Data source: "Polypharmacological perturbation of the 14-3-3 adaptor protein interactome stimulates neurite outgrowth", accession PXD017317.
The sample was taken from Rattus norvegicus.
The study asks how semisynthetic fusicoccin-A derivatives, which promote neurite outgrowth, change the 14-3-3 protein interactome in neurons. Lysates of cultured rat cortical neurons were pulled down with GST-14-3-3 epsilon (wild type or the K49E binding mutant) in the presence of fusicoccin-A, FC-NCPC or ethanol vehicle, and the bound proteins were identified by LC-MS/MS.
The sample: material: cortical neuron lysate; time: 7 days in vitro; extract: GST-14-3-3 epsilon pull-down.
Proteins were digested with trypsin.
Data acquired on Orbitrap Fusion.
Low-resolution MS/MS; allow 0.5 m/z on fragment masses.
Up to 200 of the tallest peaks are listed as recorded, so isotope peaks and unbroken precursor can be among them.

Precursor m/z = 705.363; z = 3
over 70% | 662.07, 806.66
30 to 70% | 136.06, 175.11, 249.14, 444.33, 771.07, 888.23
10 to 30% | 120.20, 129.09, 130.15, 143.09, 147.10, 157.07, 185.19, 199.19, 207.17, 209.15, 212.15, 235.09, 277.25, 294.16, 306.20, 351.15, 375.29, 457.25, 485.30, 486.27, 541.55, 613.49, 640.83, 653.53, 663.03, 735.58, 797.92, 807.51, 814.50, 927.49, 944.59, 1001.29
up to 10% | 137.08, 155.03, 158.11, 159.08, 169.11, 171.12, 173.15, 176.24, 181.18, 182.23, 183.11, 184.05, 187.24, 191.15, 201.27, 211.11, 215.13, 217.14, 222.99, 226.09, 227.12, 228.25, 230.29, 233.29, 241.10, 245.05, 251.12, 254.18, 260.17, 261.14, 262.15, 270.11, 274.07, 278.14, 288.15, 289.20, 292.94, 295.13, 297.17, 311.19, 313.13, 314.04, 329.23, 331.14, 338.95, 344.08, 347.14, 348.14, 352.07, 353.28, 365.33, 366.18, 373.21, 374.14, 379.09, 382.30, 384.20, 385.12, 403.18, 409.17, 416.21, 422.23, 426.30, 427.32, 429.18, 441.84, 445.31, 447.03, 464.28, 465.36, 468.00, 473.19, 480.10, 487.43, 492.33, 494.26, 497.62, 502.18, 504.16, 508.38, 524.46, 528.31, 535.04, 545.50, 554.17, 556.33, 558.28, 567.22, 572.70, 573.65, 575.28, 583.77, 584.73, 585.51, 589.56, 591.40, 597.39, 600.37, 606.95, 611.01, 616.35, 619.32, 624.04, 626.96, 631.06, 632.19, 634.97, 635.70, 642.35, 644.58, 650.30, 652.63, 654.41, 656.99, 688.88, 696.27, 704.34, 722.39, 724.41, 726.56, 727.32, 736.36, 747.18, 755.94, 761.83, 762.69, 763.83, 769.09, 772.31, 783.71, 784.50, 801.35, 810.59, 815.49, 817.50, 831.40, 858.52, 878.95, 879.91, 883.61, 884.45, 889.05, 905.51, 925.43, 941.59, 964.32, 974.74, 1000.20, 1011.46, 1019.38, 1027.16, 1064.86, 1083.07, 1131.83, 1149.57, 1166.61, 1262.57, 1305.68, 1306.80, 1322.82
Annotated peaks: 175.11: y1 +R, 331.14: y2 +R, 444.33: y3 +L, 616.35: y5 +GD, 831.40: y7 +TN, 541.55: y9²⁺ +HL, 613.49: y11²⁺ +GS, 662.07: y12²⁺ +P, 735.58: y13²⁺ +F, 771.07: y14²⁺ +A, 806.66: y15²⁺ +A, 888.23: y16²⁺ +Y, 227.12: b2 +EP, 642.35: b12²⁺, 157.07: y1-H2O, 427.32: y3-NH3, 814.50: y7-NH3, 927.49: y8-NH3, 209.15: b2-H2O, 556.33: b5-H2O, 199.19: a2, 944.59: y8 or y17²⁺, 120.20: F immonium, 136.06: Y immonium, 445.31: y3+i, 815.49: y7-NH3+i
Match: EPLYAAFPGSHLTNGDLRR (confident)
Formula: C94H144N28O28; Backbone bonds with an ion: 13 of 18; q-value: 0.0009; Precursor neutral mass: 2113.067 Da